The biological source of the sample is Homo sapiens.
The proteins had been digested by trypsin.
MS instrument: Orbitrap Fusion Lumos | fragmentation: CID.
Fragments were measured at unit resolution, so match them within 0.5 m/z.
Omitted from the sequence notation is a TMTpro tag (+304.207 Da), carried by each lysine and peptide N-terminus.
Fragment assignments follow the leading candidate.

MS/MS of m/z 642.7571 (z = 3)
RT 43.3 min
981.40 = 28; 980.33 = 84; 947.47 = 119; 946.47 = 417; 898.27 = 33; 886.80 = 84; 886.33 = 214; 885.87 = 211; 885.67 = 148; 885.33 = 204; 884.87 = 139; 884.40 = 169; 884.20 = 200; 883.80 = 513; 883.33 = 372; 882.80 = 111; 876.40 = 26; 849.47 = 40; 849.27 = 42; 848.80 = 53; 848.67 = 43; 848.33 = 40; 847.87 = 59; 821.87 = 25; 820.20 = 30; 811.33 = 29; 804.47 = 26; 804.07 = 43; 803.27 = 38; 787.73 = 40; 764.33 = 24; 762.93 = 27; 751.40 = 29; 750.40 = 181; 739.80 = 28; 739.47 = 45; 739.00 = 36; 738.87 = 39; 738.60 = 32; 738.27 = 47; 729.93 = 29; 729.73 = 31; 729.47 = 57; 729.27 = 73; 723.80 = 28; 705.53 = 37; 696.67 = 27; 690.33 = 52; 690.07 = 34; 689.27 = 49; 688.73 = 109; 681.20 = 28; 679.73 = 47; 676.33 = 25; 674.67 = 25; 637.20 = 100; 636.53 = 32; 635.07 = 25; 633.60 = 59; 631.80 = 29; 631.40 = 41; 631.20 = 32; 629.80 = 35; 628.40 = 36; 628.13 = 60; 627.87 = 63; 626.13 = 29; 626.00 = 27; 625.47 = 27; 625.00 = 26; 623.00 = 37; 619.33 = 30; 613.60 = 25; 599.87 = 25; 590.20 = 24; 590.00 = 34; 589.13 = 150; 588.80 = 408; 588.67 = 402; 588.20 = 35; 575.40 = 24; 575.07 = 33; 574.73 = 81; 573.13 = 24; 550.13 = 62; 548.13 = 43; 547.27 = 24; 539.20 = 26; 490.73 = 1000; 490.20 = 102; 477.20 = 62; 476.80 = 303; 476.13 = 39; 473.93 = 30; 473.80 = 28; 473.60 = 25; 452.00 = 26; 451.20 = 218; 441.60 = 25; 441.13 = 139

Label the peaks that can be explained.
y1 +K (451.20), y3 +SV (637.20), y4 +I (750.40), y6 +PV (946.47), b3++ +SKG (441.13), b4++ +V (490.73), b6++ +PV (588.80), b8++ +IS (688.73), y4 isotope (751.40), y6 isotope (947.47)

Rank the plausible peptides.
SKGVPVISVK, near certain, 99%